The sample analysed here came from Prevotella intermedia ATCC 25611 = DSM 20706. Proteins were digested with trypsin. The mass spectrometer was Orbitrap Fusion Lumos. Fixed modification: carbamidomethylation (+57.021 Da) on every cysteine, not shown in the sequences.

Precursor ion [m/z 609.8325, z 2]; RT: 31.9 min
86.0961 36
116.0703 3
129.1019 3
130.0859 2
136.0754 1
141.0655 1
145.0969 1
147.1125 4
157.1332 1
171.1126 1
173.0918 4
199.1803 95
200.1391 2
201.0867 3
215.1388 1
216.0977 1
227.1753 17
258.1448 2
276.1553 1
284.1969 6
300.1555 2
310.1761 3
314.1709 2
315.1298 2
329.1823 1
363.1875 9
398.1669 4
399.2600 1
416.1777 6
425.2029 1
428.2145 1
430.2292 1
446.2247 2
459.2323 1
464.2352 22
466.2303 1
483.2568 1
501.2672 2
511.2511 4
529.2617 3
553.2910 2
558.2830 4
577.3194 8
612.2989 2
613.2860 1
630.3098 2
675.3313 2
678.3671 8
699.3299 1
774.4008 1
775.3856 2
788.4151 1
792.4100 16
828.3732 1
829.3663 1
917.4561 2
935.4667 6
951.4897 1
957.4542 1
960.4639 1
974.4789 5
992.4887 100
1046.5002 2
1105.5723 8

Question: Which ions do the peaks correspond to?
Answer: 86.0961 [L/I immonium], 129.1019 [y1-H2O], 130.0859 [y1-NH3], 147.1125 [y1], 171.1126 [int IG], 173.0918 [int GE[Methyl]-CO], 199.1803 [a2], 201.0867 [int GE[Methyl]], 215.1388 [int TI], 216.0977 [int NT], 227.1753 [b2], 258.1448 [y2-H2O], 276.1553 [y2], 284.1969 [b3], 314.1709 [int IGE[Methyl]], 315.1298 [int GE[Methyl]N], 329.1823 [int NTI], 363.1875 [y3], 416.1777 [int GE[Methyl]NT], 428.2145 [int IGE[Methyl]N], 430.2292 [int NTIT], 446.2247 [y4-H2O], 459.2323 [y8-H2O^2], 464.2352 [y4], 553.2910 [y10^2], 577.3194 [y5], 678.3671 [y6], 774.4008 [y7-H2O], 775.3856 [y7-NH3], 792.4100 [y7], 917.4561 [y8-H2O], 935.4667 [y8], 974.4789 [y9-H2O], 992.4887 [y9], 1105.5723 [y10]

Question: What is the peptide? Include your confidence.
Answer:
1. LIGE[Methyl]NTITSEK	fairly high

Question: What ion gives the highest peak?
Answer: The m/z 992.4887 peak is y9, meaning the last 9 residues (GENTITSEK), charge 1+.

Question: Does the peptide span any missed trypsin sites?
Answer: Count: 0.

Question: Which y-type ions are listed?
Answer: y1, y2, y3, y4, y5, y6, y7, y8, y9 and y10.

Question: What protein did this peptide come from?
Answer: 50S ribosomal protein L7/L12 (CUB97_02415, A0A2M8MB88), residues 339 to 349 (not unique: other genes encoding it, 8).